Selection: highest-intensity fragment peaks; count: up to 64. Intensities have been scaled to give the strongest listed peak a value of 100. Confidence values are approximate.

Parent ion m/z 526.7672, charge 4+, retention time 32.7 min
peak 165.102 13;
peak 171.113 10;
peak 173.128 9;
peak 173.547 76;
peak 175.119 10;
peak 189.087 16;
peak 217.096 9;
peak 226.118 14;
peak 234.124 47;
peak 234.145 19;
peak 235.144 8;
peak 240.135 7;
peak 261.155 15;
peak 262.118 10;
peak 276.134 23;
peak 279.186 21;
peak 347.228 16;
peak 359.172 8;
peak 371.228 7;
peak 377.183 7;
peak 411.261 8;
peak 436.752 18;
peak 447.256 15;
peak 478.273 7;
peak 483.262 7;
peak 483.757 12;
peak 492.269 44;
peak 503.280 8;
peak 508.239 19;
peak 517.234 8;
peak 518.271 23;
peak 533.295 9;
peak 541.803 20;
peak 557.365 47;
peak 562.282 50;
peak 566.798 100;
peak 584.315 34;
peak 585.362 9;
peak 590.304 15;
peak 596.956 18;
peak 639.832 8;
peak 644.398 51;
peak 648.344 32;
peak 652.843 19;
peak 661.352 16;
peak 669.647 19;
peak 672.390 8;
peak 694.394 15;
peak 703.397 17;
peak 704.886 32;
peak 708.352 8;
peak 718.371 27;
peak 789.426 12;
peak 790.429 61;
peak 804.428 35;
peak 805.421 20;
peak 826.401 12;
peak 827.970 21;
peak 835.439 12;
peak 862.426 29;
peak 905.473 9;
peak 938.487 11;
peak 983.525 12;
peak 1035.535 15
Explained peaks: 261.155 -> y2, 371.228 -> b3, 447.256 -> y4, 483.262 -> b8-H2O 2+, 483.757 -> b8-NH3 2+, 492.269 -> b8 2+, 533.295 -> b9-NH3 2+, 541.803 -> b9 2+, 562.282 -> y5, 661.352 -> y6, 718.371 -> y7, 862.426 -> y9, 983.525 -> b8
Proposed sequence: KIEHTVFQVC(+57.02)GSGVDSVNK (99%)
Modifications: carbamidomethylation on C10
Chemical formula: C90H146N26O30S
Calculated monoisotopic mass: 2103.0419 Da
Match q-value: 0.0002
Taxon: Mus musculus

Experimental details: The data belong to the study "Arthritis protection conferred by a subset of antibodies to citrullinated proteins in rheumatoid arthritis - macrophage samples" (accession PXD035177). The sample is from Mus musculus. The proteins underwent trypsin digestion. The measurements used Orbitrap Fusion Lumos as the mass spectrometer and HCD for fragmentation.